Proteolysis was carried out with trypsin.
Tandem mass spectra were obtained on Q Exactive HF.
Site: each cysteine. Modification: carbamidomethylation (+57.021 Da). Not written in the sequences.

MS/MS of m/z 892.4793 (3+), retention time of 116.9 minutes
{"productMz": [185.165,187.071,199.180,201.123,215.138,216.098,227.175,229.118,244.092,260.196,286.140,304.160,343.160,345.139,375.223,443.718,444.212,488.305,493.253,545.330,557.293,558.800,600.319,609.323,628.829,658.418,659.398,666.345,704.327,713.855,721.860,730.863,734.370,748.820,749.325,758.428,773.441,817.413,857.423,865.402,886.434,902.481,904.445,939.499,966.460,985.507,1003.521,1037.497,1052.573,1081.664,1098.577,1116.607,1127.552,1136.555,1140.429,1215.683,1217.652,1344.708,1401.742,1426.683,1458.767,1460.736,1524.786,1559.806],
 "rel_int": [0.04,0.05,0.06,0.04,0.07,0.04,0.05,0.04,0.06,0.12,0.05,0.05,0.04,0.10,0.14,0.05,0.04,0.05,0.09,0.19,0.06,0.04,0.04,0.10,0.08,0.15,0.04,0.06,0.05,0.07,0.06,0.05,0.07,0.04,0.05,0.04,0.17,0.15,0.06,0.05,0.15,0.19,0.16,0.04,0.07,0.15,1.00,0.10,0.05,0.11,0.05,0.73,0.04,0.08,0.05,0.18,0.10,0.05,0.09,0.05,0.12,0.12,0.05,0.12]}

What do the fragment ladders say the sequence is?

The precursor ion (m/z 892.4793, charge 3+) has a neutral mass of 2674.416 Da.

y fragments, read from the C-terminus, starting with one water and one proton (19.018):
y2 260.196: +241.178 = a gap that fits K + L/I (order open)
y3 375.223: +115.027 = D
y4 488.305: +113.082 = L/I
y5 545.330: +57.025 = G
y6 658.418: +113.088 = L/I
y7 773.441: +115.023 = D
y8 902.481: +129.040 = E
y(n) 1215.683: +313.202 = unidentified residues
y(n) 1344.708: +129.025 = E
y(n) 1401.742: +57.034 = G
y(n) 1458.767: +57.025 = G
Delta mass, final y ion to intact peptide (MH+): 1216.66 = unidentified residues

We read the b series from the N-terminus, starting from a proton (1.007):
b(n) 704.327: +703.320 = unidentified residues
b(n) 817.413: +113.086 = L/I
b(n) 904.445: +87.032 = S
b(n) 1003.521: +99.076 = V
b(n) 1116.607: +113.086 = L/I
b(n) 1217.652: +101.045 = T
b(n) 1460.736: +243.084 = a gap that fits D + Q, or E + N, or G + W (order open)
b(n) 1559.806: +99.070 = V

Across the two ladders, b 1559.806 to the complement of y 902.481: 214.14 = a gap that fits L/I + T (order open)

What the steps support is (703.320 Da)LSVLTGGEV(214.14 Da)EDLGLD(241.178 Da); they leave the rest open. L = Leu or Ile.

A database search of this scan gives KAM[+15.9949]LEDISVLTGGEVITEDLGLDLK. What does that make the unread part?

KAM[+15.9949]LED accounts for the 703.320 gap (calc. 703.321).
IT accounts for the 214.14 gap (calc. 214.132).
LK accounts for the 241.178 gap (calc. 241.179).
The peptide's calculated mass is 2674.399 Da.

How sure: strong
Assignments: int GE = 187.071, int IS = 201.123, int LT = 215.138, int TGG = 216.098, int DI = 229.118, int GGE = 244.092, y(2) = 260.196, int GEV = 286.140, int GGEV = 343.160, int TGGE = 345.139, y(3) = 375.223, b(8)-H2O(2+) = 443.718, b(8)-NH3(2+) = 444.212, y(4) = 488.305, b(9)-H2O(2+) = 493.253, y(5) = 545.330, b(10)(2+) = 558.800, b(11)-H2O(2+) = 600.319, b(11)(2+) = 609.323, b(12)-H2O(2+) = 628.829, y(6) = 658.418, b(13)(2+) = 666.345, b(6) = 704.327, b(14)-H2O(2+) = 721.860, b(14)(2+) = 730.863, y(7) = 773.441, b(7) = 817.413, b(8)-H2O = 886.434, y(8) = 902.481, b(8) = 904.445, b(9)-H2O = 985.507, b(9) = 1003.521, b(10)-H2O = 1098.577, b(10) = 1116.607, y(11) = 1215.683, b(11) = 1217.652, y(12) = 1344.708, y(13) = 1401.742, y(14) = 1458.767, b(14) = 1460.736, b(15) = 1559.806